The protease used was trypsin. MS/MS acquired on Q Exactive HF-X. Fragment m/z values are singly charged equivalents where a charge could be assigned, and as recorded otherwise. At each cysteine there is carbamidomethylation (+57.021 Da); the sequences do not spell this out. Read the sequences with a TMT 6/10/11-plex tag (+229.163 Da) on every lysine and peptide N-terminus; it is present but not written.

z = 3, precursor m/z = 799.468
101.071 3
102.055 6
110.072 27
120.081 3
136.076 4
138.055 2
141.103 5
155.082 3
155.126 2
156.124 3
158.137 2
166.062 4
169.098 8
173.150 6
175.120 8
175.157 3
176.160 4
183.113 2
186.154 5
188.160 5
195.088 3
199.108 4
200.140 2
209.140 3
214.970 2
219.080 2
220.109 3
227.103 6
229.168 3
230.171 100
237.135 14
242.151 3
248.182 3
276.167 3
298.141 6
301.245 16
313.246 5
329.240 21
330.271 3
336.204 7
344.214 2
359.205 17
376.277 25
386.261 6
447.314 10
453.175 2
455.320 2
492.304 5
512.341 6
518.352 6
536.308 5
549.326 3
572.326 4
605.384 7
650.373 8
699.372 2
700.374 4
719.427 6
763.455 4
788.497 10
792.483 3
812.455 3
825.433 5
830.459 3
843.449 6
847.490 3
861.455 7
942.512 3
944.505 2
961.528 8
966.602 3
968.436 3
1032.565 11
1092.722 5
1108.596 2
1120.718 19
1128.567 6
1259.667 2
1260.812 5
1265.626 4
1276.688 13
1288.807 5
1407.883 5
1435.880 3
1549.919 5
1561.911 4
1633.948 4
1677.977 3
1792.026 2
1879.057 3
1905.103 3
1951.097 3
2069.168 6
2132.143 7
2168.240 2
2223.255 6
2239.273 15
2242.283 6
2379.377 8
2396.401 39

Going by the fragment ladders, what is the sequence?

With m/z 799.468 and charge 3+, the precursor has a neutral mass of 2395.382 Da.

In the y series, reading runs from the C-terminus and begins at water plus a proton (19.018):
y1 376.277: +357.259 = K(+229.16)
y2 447.314: +71.037 = A
y3 518.352: +71.038 = A
y4 605.384: +87.032 = S
y5 719.427: +114.043 = N
y6 847.490: +128.063 = Q
y7 961.528: +114.038 = N
y8 1108.596: +147.068 = F
y10 1276.688: +168.092 = a gap consistent with A + P
y11 1633.948: +357.260 = K(+229.16)
y? 1905.103: +271.155 = an open gap
Step from the final y ion to the whole peptide (MH+): 491.29 = a gap consistent with V + Y, after taking off the terminal +229.16

b series, reading in from the N-terminus, initial value a proton (1.007):
b1 329.240: +328.233 = V with the terminal +229.16
b2 492.304: +163.064 = Y
b3 549.326: +57.022 = G
b4 650.373: +101.047 = T
b5 763.455: +113.082 = L/I
b6 1120.718: +357.263 = K(+229.16)
b8 1288.807: +168.089 = a gap consistent with A + P
b9 1435.880: +147.073 = F
b10 1549.919: +114.039 = N
b11 1677.977: +128.058 = Q
b12 1792.026: +114.049 = N
b13 1879.057: +87.031 = S
What is left from the last b ion to MH+ less water: 499.32 = an open gap

Putting the steps together: VYGTLK[168.089 Da]FNQNSAAK. This is not a full sequence. Each L may be isoleucine.

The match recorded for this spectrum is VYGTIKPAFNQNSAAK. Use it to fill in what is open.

Gap 168.089 -> PA (168.090)
The whole peptide comes to 2395.383 Da, against 2395.382 measured.

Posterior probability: 99%
Annotation: 230.171 cleaved tag, 2396.401 parent+, 376.277 y1+, 329.240 b1+, 1120.718 b6+, 301.245 a1+, 1276.688 y10+, 447.314 y2+, 650.373 b4+, 961.528 y7+, 605.384 y4+, 719.427 y5+, 518.352 y3+, 1549.919 b10+, 1288.807 b8+, 492.304 b2+, 1092.722 a6+, 1260.812 a8+, 1407.883 a9+, 763.455 b5+, 136.076 imm(Y), 1633.948 y11+, 1677.977 b11+, 101.071 imm(Q), 1435.880 b9+, 549.326 b3+, 847.490 y6+, 1905.103 y14+, 830.459 y6-NH3+, 1879.057 b13+, 120.081 imm(F), 1108.596 y8+, 1792.026 b12+, 1259.667 y10-NH3+, 944.505 y7-NH3+